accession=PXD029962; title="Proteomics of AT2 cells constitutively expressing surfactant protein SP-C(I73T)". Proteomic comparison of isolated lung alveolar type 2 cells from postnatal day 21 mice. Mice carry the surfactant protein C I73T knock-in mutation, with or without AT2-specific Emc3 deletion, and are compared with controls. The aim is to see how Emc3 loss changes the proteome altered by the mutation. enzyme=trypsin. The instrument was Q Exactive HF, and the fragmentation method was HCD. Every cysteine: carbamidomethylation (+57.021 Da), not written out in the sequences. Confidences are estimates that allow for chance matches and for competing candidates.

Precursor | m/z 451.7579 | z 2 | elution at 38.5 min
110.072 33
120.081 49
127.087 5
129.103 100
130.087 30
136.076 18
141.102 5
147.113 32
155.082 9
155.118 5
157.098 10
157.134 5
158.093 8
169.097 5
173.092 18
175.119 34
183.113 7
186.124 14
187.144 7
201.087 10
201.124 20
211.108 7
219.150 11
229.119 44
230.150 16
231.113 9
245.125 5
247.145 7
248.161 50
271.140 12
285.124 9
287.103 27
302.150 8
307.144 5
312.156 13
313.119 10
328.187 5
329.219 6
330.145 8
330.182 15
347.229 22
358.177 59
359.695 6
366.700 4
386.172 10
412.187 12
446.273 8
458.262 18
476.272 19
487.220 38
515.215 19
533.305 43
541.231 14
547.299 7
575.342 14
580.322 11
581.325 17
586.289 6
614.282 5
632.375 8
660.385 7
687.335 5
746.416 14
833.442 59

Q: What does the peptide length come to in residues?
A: Its length is 9 residues.

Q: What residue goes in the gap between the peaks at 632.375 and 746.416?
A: The peaks are 114.041 apart, matching asparagine (N) with residue mass 114.043.

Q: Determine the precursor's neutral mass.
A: It is 901.501 Da, since (m/z − 1.00728) × 2 gives that value.

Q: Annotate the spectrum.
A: a2 at 129.103, b2 at 157.098, y1-NH3 at 158.093, y1 at 175.119, y2-NH3 at 245.125, b3 at 271.140, y4 at 446.273, y5 at 533.305, y6 at 632.375, y7 at 746.416

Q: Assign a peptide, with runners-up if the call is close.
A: GVNVSALSR
Estimated probability: 99%
Next best: none in contention

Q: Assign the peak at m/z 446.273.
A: For m/z 446.273, the assignment is y4: the last 4 residues (ALSR), charge 1+.

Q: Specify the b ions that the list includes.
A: b2 and b3.

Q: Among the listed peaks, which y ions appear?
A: y1, y4, y5, y6 and y7.